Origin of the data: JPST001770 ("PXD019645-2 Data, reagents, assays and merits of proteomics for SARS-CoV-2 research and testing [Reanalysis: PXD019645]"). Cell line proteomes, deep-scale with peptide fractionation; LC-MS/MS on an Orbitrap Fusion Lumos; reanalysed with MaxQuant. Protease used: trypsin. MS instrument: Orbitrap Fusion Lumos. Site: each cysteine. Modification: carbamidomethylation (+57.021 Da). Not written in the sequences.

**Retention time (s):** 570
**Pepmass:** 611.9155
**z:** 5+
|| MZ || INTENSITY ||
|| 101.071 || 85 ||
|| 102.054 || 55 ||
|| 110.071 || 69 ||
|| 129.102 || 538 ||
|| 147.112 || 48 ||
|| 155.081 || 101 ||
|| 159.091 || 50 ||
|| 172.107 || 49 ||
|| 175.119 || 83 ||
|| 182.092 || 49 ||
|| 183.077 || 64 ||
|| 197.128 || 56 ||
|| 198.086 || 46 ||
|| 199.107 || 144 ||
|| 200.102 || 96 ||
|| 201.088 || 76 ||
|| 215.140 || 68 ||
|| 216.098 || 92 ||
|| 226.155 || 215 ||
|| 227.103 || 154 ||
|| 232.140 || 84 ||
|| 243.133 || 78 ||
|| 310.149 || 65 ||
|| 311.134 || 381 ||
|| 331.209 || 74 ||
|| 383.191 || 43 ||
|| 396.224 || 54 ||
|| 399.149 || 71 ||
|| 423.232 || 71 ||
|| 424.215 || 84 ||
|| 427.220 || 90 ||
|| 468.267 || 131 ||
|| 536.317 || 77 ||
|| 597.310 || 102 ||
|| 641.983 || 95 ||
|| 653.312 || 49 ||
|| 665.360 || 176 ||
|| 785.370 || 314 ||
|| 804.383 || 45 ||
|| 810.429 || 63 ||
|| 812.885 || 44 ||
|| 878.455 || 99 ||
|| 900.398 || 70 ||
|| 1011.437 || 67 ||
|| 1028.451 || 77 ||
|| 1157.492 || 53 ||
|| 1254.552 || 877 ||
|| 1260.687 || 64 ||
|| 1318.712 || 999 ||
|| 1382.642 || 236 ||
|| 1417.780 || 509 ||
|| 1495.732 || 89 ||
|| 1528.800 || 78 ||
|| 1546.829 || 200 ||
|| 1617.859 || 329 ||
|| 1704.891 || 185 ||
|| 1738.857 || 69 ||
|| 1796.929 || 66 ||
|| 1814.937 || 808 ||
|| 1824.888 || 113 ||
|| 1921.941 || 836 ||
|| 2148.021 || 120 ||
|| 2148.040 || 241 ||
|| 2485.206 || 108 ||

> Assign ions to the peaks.
175.119 = y1, 232.140 = y2, 331.209 = y3, 468.267 = y4, 597.310 = y5, 785.370 = y7, 900.398 = y8, 1028.451 = y9, 1157.492 = y10, 1254.552 = y11, 1382.642 = y12, 1495.732 = y13, 812.885 = y14^2, 1824.888 = y16, 1921.941 = y17, 2148.040 = y19, 200.102 = b2, 1011.437 = y9-NH3, 804.383 = y14-NH3^2, 2485.206 = y22-NH3, 182.092 = b2-H2O, 183.077 = b2-NH3, 310.149 = b3-H2O, 311.134 = b3-NH3, 423.232 = b4-H2O, 424.215 = b4-NH3, 536.317 = b5-H2O, 665.360 = b6-H2O, 101.071 = a1, 172.107 = a2, 199.107 = internal EP-CO, 215.140 = internal LE-CO, 226.155 = internal PK, 227.103 = internal EP, 243.133 = internal LE, 427.220 = internal EPSL, 653.312 = internal PEPSLE, 102.054 = immonium E, 110.071 = immonium H

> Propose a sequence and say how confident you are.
{"QAQILEPKPEPSLEIKPEQDGMEHVGR": "99%"}